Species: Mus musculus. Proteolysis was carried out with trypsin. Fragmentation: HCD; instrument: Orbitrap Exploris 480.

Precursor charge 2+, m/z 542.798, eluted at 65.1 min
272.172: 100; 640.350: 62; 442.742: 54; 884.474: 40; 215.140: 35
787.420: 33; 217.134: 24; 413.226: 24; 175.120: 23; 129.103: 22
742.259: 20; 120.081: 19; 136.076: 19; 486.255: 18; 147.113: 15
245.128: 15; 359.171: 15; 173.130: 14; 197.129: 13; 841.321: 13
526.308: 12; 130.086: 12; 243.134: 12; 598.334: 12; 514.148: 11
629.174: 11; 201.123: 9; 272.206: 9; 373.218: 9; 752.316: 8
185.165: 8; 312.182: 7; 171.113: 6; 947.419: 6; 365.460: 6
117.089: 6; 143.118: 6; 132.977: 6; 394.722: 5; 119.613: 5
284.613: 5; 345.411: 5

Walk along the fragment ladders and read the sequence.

Precursor m/z 542.798, charge 2+, neutral mass 1083.581 Da.

y series, C-terminal residue first, counted from water plus a proton (19.018):
y1 175.120: +156.102 = R
y2 312.182: +137.062 = H
y3 413.226: +101.044 = T
y4 526.308: +113.082 = L/I
y5 640.350: +114.042 = N
y6 787.420: +147.070 = F
y7 884.474: +97.054 = P
The gap from the last y ion to the whole peptide (MH+) is 200.11, which corresponds to a gap (could be L/I + S, or T + V, in either order)

Result: [200.11 Da]PFNLTHR, incomplete where a mass is shown. Any L could be I.

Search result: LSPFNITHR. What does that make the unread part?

200.11 = LS (calculated 200.116)
The peptide's calculated mass is 1083.583 Da.

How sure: 0.99
Matched peaks: imm. F at 120.081 | a2 at 173.130 | y1 at 175.120 | int IT-18 at 197.129 | b2 at 201.123 | int IT at 215.140 | int PF-28 at 217.134 | int PF at 245.128 | y2 at 312.182 | int PFN at 359.171 | y3 at 413.226 | y7^2+ at 442.742 | y8^2+ at 486.255 | y4 at 526.308 | y5 at 640.350 | y6 at 787.420 | y7 at 884.474